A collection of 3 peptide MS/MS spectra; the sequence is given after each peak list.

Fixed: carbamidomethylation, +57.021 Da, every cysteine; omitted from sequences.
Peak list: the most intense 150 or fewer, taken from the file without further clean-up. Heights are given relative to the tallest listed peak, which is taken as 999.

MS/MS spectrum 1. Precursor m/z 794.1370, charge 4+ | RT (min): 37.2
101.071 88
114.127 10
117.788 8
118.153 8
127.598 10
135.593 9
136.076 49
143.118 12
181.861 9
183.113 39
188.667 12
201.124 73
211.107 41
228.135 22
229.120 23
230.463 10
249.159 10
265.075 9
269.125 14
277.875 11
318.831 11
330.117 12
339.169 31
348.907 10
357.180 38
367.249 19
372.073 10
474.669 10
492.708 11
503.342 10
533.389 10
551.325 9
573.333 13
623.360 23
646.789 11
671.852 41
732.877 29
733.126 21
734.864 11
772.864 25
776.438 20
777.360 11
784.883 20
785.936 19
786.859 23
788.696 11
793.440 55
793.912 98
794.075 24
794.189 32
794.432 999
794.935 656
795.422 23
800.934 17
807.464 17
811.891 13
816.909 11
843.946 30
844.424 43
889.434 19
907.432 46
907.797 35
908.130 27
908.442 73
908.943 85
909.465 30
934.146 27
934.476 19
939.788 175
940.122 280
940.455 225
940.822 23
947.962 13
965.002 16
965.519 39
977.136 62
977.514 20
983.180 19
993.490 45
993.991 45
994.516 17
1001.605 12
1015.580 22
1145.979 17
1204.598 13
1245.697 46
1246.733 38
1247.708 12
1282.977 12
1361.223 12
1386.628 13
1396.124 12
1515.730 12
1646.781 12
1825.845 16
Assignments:
551.325 → y5
1245.697 → y11
623.360 → y11^2
908.442 → y16^2
965.002 → y17^2 +I
993.490 → y18^2 +G
907.432 → y25^3
939.788 → y26^3 +P
229.120 → b2 +EV
357.180 → b3 +Q
211.107 → b2-H2O
339.169 → b3-H2O
201.124 → a2
101.071 → imm Q
136.076 → imm Y
908.943 → y16^2 13C
940.122 → y26^3 13C
940.455 → y26^3 13C2
993.991 → y18^2 13C
Interpretation: EVQPPSKDSGYGIESCGHPIEVQQTGFVK, probability 90%
Molecular formula: C138H213N37O47S; Calculated monoisotopic mass: 3172.5135 Da; Species: Homo sapiens; Observed mass: 3172.519 Da

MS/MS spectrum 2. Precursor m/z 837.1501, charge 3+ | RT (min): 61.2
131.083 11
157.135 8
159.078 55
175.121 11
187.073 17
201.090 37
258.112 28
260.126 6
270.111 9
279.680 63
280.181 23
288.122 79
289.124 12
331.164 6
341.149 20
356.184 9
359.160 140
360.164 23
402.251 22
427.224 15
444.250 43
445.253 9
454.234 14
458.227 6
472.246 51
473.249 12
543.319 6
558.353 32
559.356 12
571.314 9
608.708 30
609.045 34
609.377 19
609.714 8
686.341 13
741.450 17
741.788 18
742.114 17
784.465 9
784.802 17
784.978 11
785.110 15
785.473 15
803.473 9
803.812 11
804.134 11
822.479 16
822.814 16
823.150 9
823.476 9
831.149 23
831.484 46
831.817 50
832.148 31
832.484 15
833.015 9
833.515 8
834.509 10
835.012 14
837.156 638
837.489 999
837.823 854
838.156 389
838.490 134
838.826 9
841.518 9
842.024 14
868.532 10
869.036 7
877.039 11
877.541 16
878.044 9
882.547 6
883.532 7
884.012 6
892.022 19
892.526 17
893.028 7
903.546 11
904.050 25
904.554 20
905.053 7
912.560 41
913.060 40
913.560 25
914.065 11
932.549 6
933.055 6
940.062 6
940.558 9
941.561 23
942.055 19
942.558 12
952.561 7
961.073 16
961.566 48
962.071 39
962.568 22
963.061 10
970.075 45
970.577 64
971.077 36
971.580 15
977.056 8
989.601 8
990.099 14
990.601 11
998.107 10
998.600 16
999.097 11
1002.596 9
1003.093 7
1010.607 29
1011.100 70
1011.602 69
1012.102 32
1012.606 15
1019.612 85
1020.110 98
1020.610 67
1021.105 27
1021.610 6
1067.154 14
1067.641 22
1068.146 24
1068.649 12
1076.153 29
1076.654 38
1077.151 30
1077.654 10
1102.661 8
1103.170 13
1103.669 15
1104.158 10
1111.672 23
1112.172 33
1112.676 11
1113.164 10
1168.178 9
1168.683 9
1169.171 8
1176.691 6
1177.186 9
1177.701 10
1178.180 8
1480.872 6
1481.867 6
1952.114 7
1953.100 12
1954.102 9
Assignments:
175.121 → y1 +R
402.251 → y4 +LGG
558.353 → y5 +R
279.680 → y5^2
784.978 → y14^2
841.518 → y15^2 +L
877.039 → y16^2 +A
912.560 → y17^2 +A
970.075 → y18^2 +D
1019.612 → y19^2 +V
1076.153 → y20^2 +I
1111.672 → y21^2 +A
741.450 → y21^3
784.465 → y22^3 +E
803.473 → y23^3 +G
159.078 → b2 +TG
288.122 → b3 +E
359.160 → b4 +A
472.246 → b5 +I
571.314 → b6 +V
686.341 → b7 +D
1952.114 → b19
1168.178 → b23^2
833.015 → y15-NH3^2
868.532 → y16-NH3^2
904.050 → y17-NH3^2
961.073 → y18-H2O^2
961.566 → y18-NH3^2
1010.607 → y19-H2O^2
1011.100 → y19-NH3^2
1067.154 → y20-H2O^2
1067.641 → y20-NH3^2
1102.661 → y21-H2O^2
270.111 → b3-H2O
341.149 → b4-H2O
454.234 → b5-H2O
131.083 → a2
260.126 → a3
331.164 → a4
444.250 → a5
543.319 → a6
831.149 → precursor-H2O^3
831.484 → precursor-NH3^3
837.156 → precursor^3
187.073 → int GE
201.090 → int EA
258.112 → int GEA
280.181 → y5^2 13C
289.124 → b3 13C
360.164 → b4 13C
445.253 → a5 13C
473.249 → b5 13C
559.356 → y5 13C
741.788 → y21^3 13C
784.802 → y22^3 13C
785.473 → y14^2 13C
803.812 → y23^3 13C
831.817 → precursor-NH3^3 13C
832.148 → precursor-NH3^3 13C2
832.484 → precursor-NH3^3 13C3
833.515 → y15-NH3^2 13C
837.489 → precursor^3 13C
837.823 → precursor^3 13C2
838.156 → precursor^3 13C3
842.024 → y15^2 13C
869.036 → y16-NH3^2 13C
877.541 → y16^2 13C
878.044 → y16^2 13C2
904.554 → y17-NH3^2 13C
905.053 → y17-NH3^2 13C2
913.060 → y17^2 13C
913.560 → y17^2 13C2
914.065 → y17^2 13C3
962.071 → y18-NH3^2 13C
962.568 → y18-NH3^2 13C2
963.061 → y18-NH3^2 13C3
970.577 → y18^2 13C
971.077 → y18^2 13C2
971.580 → y18^2 13C3
1011.602 → y19-NH3^2 13C
1012.102 → y19-NH3^2 13C2
1012.606 → y19-NH3^2 13C3
1020.110 → y19^2 13C
1020.610 → y19^2 13C2
1021.105 → y19^2 13C3
1068.146 → y20-NH3^2 13C
1068.649 → y20-NH3^2 13C2
1076.654 → y20^2 13C
1077.151 → y20^2 13C2
1077.654 → y20^2 13C3
1103.170 → y21-H2O^2 13C
1103.669 → y21-H2O^2 13C2
1112.172 → y21^2 13C
1112.676 → y21^2 13C2
1168.683 → b23^2 13C
Interpretation: TGEAIVDAALSALRQLVKDRLGGR, probability 99%
Molecular formula: C107H189N35O34; Calculated monoisotopic mass: 2508.4136 Da; Species: Homo sapiens; Observed mass: 2508.428 Da

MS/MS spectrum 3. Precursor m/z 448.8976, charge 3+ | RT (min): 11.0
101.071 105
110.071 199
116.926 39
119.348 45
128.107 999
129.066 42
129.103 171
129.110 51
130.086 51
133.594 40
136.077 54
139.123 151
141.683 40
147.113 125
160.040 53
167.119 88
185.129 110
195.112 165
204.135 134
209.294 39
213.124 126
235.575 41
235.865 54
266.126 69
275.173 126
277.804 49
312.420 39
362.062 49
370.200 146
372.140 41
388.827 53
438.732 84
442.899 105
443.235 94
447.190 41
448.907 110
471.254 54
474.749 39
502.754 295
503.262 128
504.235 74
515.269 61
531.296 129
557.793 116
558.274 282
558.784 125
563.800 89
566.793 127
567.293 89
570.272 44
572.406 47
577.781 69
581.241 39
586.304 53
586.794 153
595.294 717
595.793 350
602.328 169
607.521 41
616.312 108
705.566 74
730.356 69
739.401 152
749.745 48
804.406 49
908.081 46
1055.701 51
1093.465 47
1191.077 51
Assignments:
147.113 → y1 +K
204.135 → y2 +G
275.173 → y3 +A
531.296 → y6 +AGQ
602.328 → y7 +A
739.401 → y8 +H
370.200 → y8^2
438.732 → y9^2 +H
502.754 → y11^2 +GA
566.793 → y12^2 +Q
595.294 → y13^2 +G
213.124 → b2 +[+42.0106]-LG
129.103 → y1-H2O
130.086 → y1-NH3
558.274 → y12-NH3^2
586.794 → y13-NH3^2
195.112 → b2-H2O
128.107 → a1
185.129 → a2
442.899 → precursor-H2O^3
129.066 → int GA
266.126 → int GAH
101.071 → imm Q
110.071 → imm H
129.110 → a1 13C
443.235 → precursor-H2O^3 13C
567.293 → y12^2 13C
595.793 → y13^2 13C
Interpretation: [+42.0106]-LGQGAHHAAGQAGK, probability 99%
Molecular formula: C56H89N21O18; Calculated monoisotopic mass: 1343.6694 Da; Species: Homo sapiens; Observed mass: 1343.671 Da

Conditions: The specimen is from Homo sapiens. Protein digestion was performed with trypsin. The method of fragmentation was HCD.